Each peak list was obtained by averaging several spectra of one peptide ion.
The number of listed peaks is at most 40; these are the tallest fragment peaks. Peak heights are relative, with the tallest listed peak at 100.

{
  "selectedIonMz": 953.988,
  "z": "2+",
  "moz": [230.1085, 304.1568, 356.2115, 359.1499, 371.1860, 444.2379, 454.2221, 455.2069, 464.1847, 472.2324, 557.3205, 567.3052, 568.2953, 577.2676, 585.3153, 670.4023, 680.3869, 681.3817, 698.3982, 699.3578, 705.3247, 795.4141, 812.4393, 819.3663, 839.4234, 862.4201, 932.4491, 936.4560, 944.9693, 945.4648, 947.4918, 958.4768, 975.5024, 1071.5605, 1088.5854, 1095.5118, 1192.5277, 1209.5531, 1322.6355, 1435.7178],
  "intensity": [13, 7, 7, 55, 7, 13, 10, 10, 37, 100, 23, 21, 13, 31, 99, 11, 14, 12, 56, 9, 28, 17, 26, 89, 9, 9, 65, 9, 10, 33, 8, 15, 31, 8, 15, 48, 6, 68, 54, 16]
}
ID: TQELILNYINQLC(cam)ER (95%)
Modified residues: carbamidomethylation on C13
Annotation:
b2 230.1085
y2 304.1568
int(ELI) 356.2115
b3 359.1499
int(QEL) 371.1860
a4 444.2379
b4-18 454.2221
b4-17 455.2069
y3 464.1847
b4 472.2324
a5 557.3205
b5-18 567.3052
b5-17 568.2953
y4 577.2676
b5 585.3153
a6 670.4023
b6-18 680.3869
b6-18 isotope 681.3817
b6 698.3982
y5 705.3247
b7-17 795.4141
b7 812.4393
y6 819.3663
y13^2 839.4234
y7 932.4491
precursor-18^2 944.9693
precursor-17^2 945.4648
b8-17 958.4768
b8 975.5024
b9-17 1071.5605
b9 1088.5854
y8 1095.5118
y9-17 1192.5277
y9 1209.5531
y10 1322.6355
y11 1435.7178

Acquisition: The origin of the sample is Zea mays. Fragmentation type: CID.